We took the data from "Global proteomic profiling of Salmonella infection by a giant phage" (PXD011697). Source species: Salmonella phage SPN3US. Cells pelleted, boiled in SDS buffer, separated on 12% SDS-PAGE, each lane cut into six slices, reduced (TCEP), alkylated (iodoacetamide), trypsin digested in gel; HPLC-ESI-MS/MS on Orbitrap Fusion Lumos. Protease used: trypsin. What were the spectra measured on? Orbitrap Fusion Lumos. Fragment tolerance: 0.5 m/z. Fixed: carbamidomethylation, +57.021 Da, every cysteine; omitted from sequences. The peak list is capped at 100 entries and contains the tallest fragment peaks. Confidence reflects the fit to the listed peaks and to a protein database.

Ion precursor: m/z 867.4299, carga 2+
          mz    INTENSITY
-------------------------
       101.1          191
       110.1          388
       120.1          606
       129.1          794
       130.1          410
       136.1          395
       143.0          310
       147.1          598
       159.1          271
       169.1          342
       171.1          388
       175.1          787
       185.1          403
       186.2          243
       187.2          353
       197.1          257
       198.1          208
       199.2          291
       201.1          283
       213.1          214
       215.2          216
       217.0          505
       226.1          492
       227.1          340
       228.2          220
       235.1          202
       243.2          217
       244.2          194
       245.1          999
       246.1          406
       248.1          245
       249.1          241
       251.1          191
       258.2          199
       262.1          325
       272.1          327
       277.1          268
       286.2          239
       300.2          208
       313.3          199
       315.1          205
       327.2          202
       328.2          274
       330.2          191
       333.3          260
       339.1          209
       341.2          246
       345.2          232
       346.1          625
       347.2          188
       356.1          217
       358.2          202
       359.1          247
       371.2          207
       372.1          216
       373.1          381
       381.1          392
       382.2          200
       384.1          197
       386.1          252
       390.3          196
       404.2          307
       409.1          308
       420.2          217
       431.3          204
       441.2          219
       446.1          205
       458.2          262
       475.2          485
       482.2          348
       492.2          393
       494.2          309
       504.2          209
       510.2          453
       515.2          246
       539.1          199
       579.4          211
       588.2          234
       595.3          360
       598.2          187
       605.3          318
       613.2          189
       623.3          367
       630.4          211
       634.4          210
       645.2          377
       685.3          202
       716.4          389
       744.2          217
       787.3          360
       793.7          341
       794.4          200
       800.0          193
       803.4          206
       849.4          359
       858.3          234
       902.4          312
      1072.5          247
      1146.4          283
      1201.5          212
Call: FPQCEGLDAAGIAASVK, probability 0.99
Calculated monoisotopic mass: 1732.8454 Da; Intensity explained: 27%; Bonds covered: 12 of 16; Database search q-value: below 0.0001; Order not fixed by the main ion series: F1-P2, G6-L7, A10-G11, S15-V16
Ions assigned:
- y1-H2O, 129.1
- y1, 147.1
- a2, 217.0
- b2, 245.1
- y3-H2O, 315.1
- y3, 333.3
- a3, 345.2
- b3-NH3, 356.1
- b3, 373.1
- y4, 404.2
- y5-NH3, 458.2
- y5, 475.2
- b4-H2O, 515.2
- y6, 588.2
- y7 or b5-NH3, 645.2
- y8, 716.4
- y9, 787.3
- p-H2O^2, 858.3
- y10, 902.4
- y12, 1072.5
- b11, 1146.4
- y13, 1201.5